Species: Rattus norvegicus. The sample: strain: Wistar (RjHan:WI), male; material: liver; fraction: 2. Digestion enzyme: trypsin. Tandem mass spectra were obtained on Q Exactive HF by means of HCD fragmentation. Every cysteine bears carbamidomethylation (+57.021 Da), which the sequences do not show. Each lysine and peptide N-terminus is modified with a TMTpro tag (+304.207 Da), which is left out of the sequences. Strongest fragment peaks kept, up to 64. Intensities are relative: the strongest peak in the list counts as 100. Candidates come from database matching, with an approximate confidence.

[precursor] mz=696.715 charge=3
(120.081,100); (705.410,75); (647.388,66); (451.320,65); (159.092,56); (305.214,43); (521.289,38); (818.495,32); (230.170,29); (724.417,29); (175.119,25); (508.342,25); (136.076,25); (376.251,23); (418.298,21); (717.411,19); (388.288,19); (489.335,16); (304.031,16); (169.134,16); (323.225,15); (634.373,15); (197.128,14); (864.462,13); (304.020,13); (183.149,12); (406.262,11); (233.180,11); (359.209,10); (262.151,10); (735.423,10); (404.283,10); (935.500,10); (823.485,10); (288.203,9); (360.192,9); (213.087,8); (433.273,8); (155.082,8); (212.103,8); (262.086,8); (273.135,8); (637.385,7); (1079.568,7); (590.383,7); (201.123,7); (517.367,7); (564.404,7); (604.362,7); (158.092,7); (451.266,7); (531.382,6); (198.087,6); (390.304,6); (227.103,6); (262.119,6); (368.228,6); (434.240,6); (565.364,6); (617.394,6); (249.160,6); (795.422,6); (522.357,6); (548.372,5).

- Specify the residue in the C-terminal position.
  Residue: lysine (K).

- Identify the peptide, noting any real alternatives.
  ALTDLM[Oxidation]NWVSEGK, very strong

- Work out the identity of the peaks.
  - y1, 451.32
- y2, 508.34
- y3, 637.39
- y4, 724.42
- y5, 823.49
- b1, 376.25
- b2, 489.34
- b3, 590.38
- b4, 705.41
- b5, 818.50
- b7, 1079.57
- W immonium, 159.09
- cleaved tag, 305.21
Probable co-eluting peptide: TDLTEAFNMDPVYLR (3+, m/z 697.03): y1 175.12, y2 288.20, y3 451.27, b2 521.29, b3 634.37, y5 647.39, b4 735.42, b5 864.46, b6 935.50